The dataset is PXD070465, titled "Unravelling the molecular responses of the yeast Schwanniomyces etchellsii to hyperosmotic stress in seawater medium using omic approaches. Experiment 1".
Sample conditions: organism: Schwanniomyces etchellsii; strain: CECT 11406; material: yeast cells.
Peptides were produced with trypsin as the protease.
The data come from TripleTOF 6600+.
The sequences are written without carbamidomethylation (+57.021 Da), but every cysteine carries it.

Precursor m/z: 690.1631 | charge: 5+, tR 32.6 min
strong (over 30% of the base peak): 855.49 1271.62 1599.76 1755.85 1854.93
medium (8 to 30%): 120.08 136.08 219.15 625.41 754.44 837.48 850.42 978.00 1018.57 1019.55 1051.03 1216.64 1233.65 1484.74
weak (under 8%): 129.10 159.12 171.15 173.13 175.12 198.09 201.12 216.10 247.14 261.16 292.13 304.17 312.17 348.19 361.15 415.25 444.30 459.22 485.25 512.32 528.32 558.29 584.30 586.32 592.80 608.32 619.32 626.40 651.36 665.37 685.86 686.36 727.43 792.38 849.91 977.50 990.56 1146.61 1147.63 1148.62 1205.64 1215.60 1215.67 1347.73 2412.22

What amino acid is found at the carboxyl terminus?
Arginine [R].

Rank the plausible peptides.
LRELLETYQSIFVVGVDNVSSQQMHEIRR
P(correct): 99%
Other contenders: none

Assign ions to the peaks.
120.08 -> F immonium, 136.08 -> Y immonium, 173.13 -> internal-SI-CO, 175.12 -> y1, 198.09 -> internal-QS-H2O, 201.12 -> internal-SI, 216.10 -> internal-QS, 219.15 -> internal-FV-CO, 247.14 -> internal-FV, 292.13 -> internal-YQ, 348.19 -> internal-SIF, 444.30 -> y3, 485.25 -> y7++, 512.32 -> b4, 592.80 -> y9++, 608.32 -> b10-H2O++, 625.41 -> b5, 685.86 -> y11++, 686.36 -> y11++ M+1, 754.44 -> b6, 837.48 -> b7-H2O, 849.91 -> y14++, 855.49 -> b7, 977.50 -> y17++, 978.00 -> y17++ M+1, 990.56 -> a8, 1018.57 -> b8, 1051.03 -> y18++, 1146.61 -> b9, 1216.64 -> b10-NH3, 1233.65 -> b10, 1271.62 -> y10, 1484.74 -> y12, 1599.76 -> y13, 1755.85 -> y15, 1854.93 -> y16, 2412.22 -> y21-NH3

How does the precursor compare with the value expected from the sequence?
Error in ppm: +0.4 (calculated m/z 690.1628).